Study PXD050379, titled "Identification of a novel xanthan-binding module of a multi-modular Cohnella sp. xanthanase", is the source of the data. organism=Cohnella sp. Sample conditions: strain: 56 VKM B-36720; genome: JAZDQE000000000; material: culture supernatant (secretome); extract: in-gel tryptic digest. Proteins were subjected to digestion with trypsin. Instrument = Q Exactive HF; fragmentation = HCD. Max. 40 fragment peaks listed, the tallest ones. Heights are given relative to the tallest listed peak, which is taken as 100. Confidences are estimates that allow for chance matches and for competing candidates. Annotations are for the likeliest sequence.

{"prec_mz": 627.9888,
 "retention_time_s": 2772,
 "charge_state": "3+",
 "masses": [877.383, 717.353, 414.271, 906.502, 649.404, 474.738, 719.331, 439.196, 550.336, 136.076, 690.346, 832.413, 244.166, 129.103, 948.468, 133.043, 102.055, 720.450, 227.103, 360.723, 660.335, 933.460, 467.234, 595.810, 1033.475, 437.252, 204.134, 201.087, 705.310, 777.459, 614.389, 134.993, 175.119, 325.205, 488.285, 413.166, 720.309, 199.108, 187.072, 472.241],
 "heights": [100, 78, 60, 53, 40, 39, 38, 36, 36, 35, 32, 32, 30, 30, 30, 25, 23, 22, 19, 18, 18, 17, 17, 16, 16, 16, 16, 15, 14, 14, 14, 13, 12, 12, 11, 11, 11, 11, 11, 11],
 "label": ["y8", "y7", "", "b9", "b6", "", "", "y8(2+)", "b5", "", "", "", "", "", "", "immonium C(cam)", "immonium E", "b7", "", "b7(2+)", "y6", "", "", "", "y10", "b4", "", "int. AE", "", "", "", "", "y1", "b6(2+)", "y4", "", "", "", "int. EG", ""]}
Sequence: HSIVIVAEGVC[Carbamidomethyl]GGDEIAR (very strong, 99%)
Elemental formula: C79H132N24O27S
Theoretical neutral mass: 1880.9414 Da
Matched intensity: 52%
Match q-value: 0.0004
Source protein: ATP-dependent 6-phosphofructokinase (pfkA, A0ABT6TF56)
Residues: 218-235
Precursor neutral mass: 1880.945 Da